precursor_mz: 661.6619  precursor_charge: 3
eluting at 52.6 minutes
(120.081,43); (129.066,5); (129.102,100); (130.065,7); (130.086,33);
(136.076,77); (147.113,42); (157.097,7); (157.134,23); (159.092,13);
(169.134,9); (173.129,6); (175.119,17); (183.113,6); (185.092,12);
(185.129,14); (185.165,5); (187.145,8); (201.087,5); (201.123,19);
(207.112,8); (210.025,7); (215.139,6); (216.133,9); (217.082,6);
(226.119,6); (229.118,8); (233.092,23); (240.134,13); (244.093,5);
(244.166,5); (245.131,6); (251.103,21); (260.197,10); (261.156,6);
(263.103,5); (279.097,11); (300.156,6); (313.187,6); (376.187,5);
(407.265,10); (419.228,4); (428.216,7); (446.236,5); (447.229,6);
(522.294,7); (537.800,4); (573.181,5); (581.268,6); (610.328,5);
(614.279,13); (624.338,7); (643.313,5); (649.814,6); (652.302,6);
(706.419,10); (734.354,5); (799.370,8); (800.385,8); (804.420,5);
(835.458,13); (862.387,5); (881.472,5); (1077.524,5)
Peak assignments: 147.113 -> y1 +K, 260.197 -> y2 +I, 407.265 -> y3 +F, 522.294 -> y4 +D, 706.419 -> y6 +AI, 835.458 -> y7 +E, 804.420 -> y14++, 279.097 -> b2 +YD, 862.387 -> b15++, 129.102 -> y1-H2O, 130.086 -> y1-NH3, 537.800 -> y9-NH3++, 251.103 -> a2, 300.156 -> int AID, 313.187 -> int PSK, 376.187 -> int IDF, 428.216 -> int DPSK, 614.279 -> int PSKDAD, 120.081 -> Imm-F, 136.076 -> Imm-Y
Interpretation: YDPSKDADQKEAIDFIK
Assignment confidence: 99%
Modifications: none; Theoretical neutral mass: 1981.9633 Da; Precursor mass error: +0.3 ppm; Intensity explained: 55%; Backbone bonds with an ion: 8 of 16; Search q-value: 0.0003; Protein match: TldD/PmbA family protein (TDE_1293, Q73N62); Protein positions: 107-123; Protein's organism: Treponema denticola

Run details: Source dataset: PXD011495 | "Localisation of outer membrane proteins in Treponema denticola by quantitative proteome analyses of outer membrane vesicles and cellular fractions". The sample was taken from Treponema denticola ATCC 35405. Experimental condition: strain: ATCC 35405. Proteolysis: trypsin. MS instrument: Q Exactive.